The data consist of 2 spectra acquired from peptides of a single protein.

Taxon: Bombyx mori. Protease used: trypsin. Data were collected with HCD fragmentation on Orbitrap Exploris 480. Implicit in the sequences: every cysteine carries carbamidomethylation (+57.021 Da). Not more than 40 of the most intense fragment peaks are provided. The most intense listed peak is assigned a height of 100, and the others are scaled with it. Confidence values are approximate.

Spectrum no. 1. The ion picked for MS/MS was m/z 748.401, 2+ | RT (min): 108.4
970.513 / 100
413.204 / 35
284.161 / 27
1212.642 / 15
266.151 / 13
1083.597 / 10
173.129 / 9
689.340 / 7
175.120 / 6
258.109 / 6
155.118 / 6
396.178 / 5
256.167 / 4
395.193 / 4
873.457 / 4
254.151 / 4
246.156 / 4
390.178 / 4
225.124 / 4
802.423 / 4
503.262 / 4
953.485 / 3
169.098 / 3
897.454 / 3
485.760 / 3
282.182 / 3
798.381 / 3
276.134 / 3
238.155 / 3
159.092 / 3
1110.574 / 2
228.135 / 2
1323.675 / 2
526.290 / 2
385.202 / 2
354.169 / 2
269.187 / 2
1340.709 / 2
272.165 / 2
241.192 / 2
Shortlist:
1. [Acetyl]-LQEIPAIWQEAR (confidence 85%)
Labelled peaks: y8 970.513; b3 413.204; b2 284.161; y10 1212.642; b2-H2O 266.151; y9 1083.597; y5 689.340; y1 175.120; int QE 258.109; b3-NH3 396.178; a2 256.167; b3-H2O 395.193; y7 873.457; y2 246.156; y6 802.423; y4 503.262; y8-NH3 953.485; int PA 169.098; y8++ 485.760; int IPA 282.182; imm W 159.092; y11-NH3 1323.675; b4 526.290; y11 1340.709

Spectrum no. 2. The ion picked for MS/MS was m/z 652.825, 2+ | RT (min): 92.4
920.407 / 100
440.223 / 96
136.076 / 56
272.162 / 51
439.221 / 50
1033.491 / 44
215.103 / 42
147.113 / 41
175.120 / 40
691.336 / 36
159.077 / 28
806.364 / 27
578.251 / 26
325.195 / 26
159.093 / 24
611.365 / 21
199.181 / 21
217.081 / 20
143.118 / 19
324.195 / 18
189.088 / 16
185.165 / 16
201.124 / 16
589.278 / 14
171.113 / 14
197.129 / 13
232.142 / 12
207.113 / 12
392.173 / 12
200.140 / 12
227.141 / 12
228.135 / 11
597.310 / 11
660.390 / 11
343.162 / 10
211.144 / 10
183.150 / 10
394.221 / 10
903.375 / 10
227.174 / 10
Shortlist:
1. SALINDLWCGR (confidence 99%)
Labelled peaks: y7 920.407; b3 272.162; y8 1033.491; y1 175.120; y5 691.336; b2 159.077; y6 806.364; y4 578.251; imm W 159.093; y2 232.142; y3 392.173; int IN-CO 200.140; int IN 228.135; int IND 343.162; y7-NH3 903.375

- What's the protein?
  C-type lectin 10 (100329157, D2X2F6).

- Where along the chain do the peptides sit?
  LQEIPAIWQEAR (39-50), SALINDLWCGR (284-294).

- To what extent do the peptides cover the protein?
  They cover 7% of the protein, 23 of its 314 residues.